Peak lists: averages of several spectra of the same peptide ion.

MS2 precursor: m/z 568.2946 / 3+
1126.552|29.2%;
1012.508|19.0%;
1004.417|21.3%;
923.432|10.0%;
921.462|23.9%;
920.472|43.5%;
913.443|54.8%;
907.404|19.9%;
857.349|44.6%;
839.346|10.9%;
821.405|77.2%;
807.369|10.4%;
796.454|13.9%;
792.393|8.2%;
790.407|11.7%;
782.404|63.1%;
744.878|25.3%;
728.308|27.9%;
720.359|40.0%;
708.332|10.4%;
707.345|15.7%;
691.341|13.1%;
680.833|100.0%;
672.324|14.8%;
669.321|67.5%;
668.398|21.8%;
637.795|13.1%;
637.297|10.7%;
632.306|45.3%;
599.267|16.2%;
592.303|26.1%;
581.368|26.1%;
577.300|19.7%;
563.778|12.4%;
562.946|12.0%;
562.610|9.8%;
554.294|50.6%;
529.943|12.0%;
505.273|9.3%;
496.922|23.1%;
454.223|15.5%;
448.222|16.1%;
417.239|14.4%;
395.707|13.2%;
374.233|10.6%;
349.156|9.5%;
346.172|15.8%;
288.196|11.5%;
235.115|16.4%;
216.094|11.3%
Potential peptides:
* DVKPHNVMIDHELR (near certain)
Monoisotopic mass: 1701.8621 Da
Matched intensity: 58%
Cleavages seen: 12 of 13
Protein match: Casein kinase II subunit alpha (ACK2, P28523)
Position in protein: 151-164
Species: Zea mays
Order not shown by the fragments: L13-R14
Assignments: 235.115 is internal PH; 288.196 is y2; 346.172 is b6^2+; 349.156 is internal PHN; 395.707 is b7^2+; 417.239 is y3; 448.222 is y7-H2O^2+; 454.223 is y11^3+; 496.922 is y12^3+; 529.943 is y13^3+; 554.294 is y4; 562.610 is parent-NH3^3+; 562.946 is parent-NH3^3+ 13C; 563.778 is y9^2+; 577.300 is b5; 632.306 is y10^2+; 669.321 is y5; 672.324 is y11-NH3^2+; 680.833 is y11^2+; 691.341 is b6; 708.332 is b12^2+; 744.878 is y12^2+; 782.404 is y6; 790.407 is b7; 913.443 is y7; 1012.508 is y8; 1126.552 is y9

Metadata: Organism(s): Zea mays. Fragmentation mode: CID.